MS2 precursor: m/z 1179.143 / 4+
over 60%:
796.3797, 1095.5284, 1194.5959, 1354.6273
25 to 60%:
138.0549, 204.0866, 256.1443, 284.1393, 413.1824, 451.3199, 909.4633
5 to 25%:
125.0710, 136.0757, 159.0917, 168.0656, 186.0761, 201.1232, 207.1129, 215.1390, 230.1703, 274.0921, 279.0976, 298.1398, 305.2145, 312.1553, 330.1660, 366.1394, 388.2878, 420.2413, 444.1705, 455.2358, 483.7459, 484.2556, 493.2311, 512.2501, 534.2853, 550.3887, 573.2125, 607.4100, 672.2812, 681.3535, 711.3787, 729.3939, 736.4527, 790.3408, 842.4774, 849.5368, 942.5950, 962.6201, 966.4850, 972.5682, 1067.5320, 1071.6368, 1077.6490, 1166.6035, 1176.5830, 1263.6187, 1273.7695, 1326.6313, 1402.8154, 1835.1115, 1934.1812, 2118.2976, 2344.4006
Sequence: SFQGPVLIGSSQGGVNIEDVAAENPEAIVK(tmtpro)EPVDIIEGVK(tmtpro)
Certainty: probable
PTMs: a TMTpro tag on K30 and a TMTpro tag on K40 | Molecular formula: C197[13C]14H344N48[15N]4O68 | Share of listed intensity explained: 19% | Cleavages seen: 15 of 39 | Observed mass: 4712.543 Da
Fragment ions: {"a2": 207.1129, "tag ion": 305.2145, "y1": 451.3199, "y2": 550.3887, "y3": 607.4100, "b7-H2O": 711.3787, "b7": 729.3939, "y4": 736.4527, "b8": 842.4774, "y5": 849.5368, "y6": 962.6201, "y7": 1077.6490, "y9": 1273.7695, "y10": 1402.8154, "y11": 1835.1115, "y12": 1934.1812, "y14": 2118.2976, "y16": 2344.4006}

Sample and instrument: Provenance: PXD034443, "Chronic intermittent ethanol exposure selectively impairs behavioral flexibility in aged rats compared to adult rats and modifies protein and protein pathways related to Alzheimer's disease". Taxonomy: Rattus norvegicus. The sample: material: hippocampus; time: young adult (8 weeks old at start); tmt mix: ethanol gavage and water gavage rats; fraction: 19. The digesting enzyme was trypsin. Recorded on Q Exactive HF.